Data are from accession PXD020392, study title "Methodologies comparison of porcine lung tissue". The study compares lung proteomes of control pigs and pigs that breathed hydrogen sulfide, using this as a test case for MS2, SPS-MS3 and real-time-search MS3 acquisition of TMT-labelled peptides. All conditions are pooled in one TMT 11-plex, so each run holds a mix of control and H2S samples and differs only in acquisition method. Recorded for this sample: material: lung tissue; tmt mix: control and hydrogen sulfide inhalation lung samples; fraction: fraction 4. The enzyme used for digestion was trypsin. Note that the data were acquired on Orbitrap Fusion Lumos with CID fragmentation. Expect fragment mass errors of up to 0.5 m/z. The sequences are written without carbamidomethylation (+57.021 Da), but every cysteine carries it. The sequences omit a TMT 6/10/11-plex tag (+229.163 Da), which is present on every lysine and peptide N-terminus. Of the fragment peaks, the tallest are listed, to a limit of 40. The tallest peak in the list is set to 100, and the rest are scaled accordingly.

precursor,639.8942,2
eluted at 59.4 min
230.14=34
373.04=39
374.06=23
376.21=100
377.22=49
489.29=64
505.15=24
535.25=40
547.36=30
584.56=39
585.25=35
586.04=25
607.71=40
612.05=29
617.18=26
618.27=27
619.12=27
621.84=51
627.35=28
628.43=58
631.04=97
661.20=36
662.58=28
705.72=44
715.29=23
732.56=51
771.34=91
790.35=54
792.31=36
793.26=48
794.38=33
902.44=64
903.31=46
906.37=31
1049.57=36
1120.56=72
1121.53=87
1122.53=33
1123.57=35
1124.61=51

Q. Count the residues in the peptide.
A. The peptide is 7 residues long.

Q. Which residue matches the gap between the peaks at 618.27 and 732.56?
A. The distance between the peaks is 114.29, which fits the residue mass of asparagine (N), 114.04.

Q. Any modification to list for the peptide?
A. No, none.

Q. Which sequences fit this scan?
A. FGLNELK (0.99)

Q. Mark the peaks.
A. [(376.21, "y1"), (489.29, "y2"), (547.36, "b3"), (618.27, "y3"), (631.04, "parent-H2O^2+"), (661.20, "b4"), (715.29, "y4-NH3"), (732.56, "y4"), (790.35, "b5"), (902.44, "y6"), (903.31, "y6 M+1")]

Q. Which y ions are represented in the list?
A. y1, y2, y3, y4 and y6.